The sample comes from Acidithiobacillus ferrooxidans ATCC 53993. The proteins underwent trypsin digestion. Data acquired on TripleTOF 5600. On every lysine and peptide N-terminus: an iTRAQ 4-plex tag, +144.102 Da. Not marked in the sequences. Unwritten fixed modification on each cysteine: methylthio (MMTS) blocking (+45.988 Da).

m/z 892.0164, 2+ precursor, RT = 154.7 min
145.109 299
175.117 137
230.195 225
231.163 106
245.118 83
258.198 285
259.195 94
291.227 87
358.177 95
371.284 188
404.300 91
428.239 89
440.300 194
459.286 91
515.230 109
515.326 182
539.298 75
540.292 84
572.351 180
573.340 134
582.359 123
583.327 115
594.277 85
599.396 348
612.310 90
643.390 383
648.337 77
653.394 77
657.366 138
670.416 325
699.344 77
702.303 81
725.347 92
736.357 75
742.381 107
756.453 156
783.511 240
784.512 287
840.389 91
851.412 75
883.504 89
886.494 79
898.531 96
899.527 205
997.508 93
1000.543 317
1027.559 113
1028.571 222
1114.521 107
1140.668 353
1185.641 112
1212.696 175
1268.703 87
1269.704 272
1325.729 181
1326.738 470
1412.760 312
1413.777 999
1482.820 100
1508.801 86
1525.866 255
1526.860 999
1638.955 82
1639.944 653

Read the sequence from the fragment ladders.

The precursor ion (m/z 892.0164, charge 2+) has a neutral mass of 1782.018 Da.

Here is the y series, read from the C-terminus and starting from water plus a proton (19.018):
y1 175.117: +156.099 = R
y(n) 599.396: +424.279 = residues left unassigned
y(n) 670.416: +71.020 = A
y(n) 783.511: +113.095 = L/I
y(n) 898.531: +115.020 = D
y(n) 1027.559: +129.028 = E
y(n) 1268.703: +241.144 = possibly L/I + Q (order not shown)
y(n) 1325.729: +57.026 = G
y(n) 1412.760: +87.031 = S
Remaining mass between the last y ion and MH+: 370.27 = tentatively L/I + L/I, after taking off the terminal +144.10

With a proton (1.007) as the starting point, the b ladder from the N-terminus reads:
b1 258.198: +257.191 = L/I with the terminal +144.10
b2 371.284: +113.086 = L/I
b4 515.326: +144.042 = possibly G + S (order not shown)
b5 572.351: +57.025 = G
b6 643.390: +71.039 = A
b(n) 1000.543: +357.153 = residues left unassigned

Across the two ladders, b 643.390 to the complement of y 1027.559: 113.08 = L/I

These steps get as far as LLSGGALEDLA<gap 424.279>R, leaving the gaps open. Mass does not tell L from I, so L stands for either.

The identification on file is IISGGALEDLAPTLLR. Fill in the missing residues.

PTLL weighs 424.269, for the gap of 424.279.
Peptide mass: 1782.037 Da (calculated).

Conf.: high, 99%
Explained peaks: tag ion at 145.109, y1 at 175.117, a1 at 230.195, b1 at 258.198, b2 at 371.284, b3-H2O at 440.300, b4 at 515.326, b5 at 572.351, y5-NH3 at 582.359, y5 at 599.396, b6 at 643.390, y6-NH3 at 653.394, y6 at 670.416, y7 at 783.511, prec-NH3++ at 883.504, y8 at 898.531, b9 at 1000.543, y9 at 1027.559, y10 at 1140.668, y12 at 1268.703, y13 at 1325.729, y14 at 1412.760, y15 at 1525.866